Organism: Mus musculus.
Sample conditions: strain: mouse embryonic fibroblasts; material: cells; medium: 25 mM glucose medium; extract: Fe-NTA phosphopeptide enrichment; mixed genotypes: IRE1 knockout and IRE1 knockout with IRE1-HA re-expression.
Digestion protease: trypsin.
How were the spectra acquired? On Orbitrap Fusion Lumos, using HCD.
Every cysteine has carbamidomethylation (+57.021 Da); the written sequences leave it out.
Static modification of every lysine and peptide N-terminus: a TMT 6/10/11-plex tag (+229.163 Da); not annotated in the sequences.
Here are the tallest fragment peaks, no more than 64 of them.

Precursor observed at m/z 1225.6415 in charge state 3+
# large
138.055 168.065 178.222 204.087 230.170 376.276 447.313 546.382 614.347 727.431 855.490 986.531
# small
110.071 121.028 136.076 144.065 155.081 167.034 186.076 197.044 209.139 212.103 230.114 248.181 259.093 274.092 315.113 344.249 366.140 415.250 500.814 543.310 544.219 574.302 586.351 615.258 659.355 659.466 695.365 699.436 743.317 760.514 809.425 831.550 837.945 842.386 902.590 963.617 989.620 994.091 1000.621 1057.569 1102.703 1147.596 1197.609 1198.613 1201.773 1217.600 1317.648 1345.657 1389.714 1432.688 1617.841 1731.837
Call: ANQAIQMACQSLGEPGCTQAQVLSAATIVAK
Probability: 0.99
Also possible: none
Formula: C149[13C]8H266N42[15N]2O50S3 | Explained intensity: 44% | Cleavages seen: 21 of 30 | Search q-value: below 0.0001 | Protein's organism: Mus musculus | Precursor neutral mass: 3673.903 Da
Peak labels: 212.103: internal SAA-H2O | 230.114: internal SAA | 230.170: intact tag | 315.113: internal PGC | 376.276: y1 | 415.250: b2 | 447.313: y2 | 543.310: b3 | 544.219: internal PGCTQ | 546.382: y3 | 586.351: a4 | 614.347: b4 | 615.258: internal PGCTQA | 659.466: y4 | 699.436: a5 | 727.431: b5 | 760.514: y5 | 831.550: y6 | 855.490: b6 | 902.590: y7 | 986.531: b7 | 989.620: y8 | 1057.569: b8 | 1102.703: y9 | 1201.773: y10 | 1217.600: b9 | 1345.657: b10 | 1432.688: b11 | 1731.837: b14